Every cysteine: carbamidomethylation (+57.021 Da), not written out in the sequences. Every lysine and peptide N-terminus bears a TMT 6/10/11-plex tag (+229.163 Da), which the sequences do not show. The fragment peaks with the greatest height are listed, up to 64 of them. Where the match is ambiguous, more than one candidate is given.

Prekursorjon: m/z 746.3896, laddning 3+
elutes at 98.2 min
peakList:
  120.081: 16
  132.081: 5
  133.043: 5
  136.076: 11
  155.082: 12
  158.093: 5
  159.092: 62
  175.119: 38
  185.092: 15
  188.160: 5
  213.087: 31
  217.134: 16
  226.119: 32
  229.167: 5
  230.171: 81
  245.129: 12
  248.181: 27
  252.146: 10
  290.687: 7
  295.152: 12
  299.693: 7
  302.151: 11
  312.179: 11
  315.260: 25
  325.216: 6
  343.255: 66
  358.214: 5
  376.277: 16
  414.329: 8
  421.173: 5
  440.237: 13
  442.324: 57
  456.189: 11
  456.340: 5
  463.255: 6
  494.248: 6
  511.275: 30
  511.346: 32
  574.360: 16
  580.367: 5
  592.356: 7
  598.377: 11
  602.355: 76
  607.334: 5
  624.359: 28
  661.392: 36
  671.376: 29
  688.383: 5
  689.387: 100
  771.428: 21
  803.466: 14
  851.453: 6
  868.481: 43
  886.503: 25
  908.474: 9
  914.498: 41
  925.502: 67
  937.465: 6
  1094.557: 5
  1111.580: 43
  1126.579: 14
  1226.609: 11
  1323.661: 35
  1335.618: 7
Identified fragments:
175.119	y1
312.179	y2
440.237	y3
511.275	y4
624.359	y5
771.428	y6
868.481	y7
925.502	y8
463.255	y8^2
1111.580	y9
1226.609	y10
1323.661	y11
343.255	b1
442.324	b2
602.355	b3
689.387	b4
914.498	b6
1126.579	b8
158.093	y1-NH3
295.152	y2-NH3
494.248	y4-NH3
607.334	y5-NH3
851.453	y7-NH3
908.474	y8-NH3
1094.557	y9-NH3
671.376	b4-H2O
315.260	a1
414.329	a2
574.360	a3
661.392	a4
886.503	a6
155.082	int(GP)
185.092	int(SP)
213.087	int(PD)
217.134	int(PF-CO)
226.119	int(PQ)
245.129	int(PF)
302.151	int(GPF)
358.214	int(PFL)
456.189	int(PDWG)
120.081	imm. F
133.043	imm. C(cam)
159.092	imm. W
230.171	whole tag
Hits:
1) LVCSPQPDWGPFLAQHR (confidence 99%)
Modifications: only the fixed ones
Molecular formula: C99[13C]4H154N27[15N]O26S
Calculated mass: 2236.1414 Da
Precursor mass error: +2.5 ppm
Protein: Sodium- and chloride-dependent glycine transporter 2 (Slc6a5, Q761V0)
Position in protein: 752-768
Taxon: Mus musculus
Observed mass: 2236.147 Da

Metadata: The sample comes from Mus musculus. The digest was prepared with trypsin. Analysis was carried out on Orbitrap Fusion Lumos.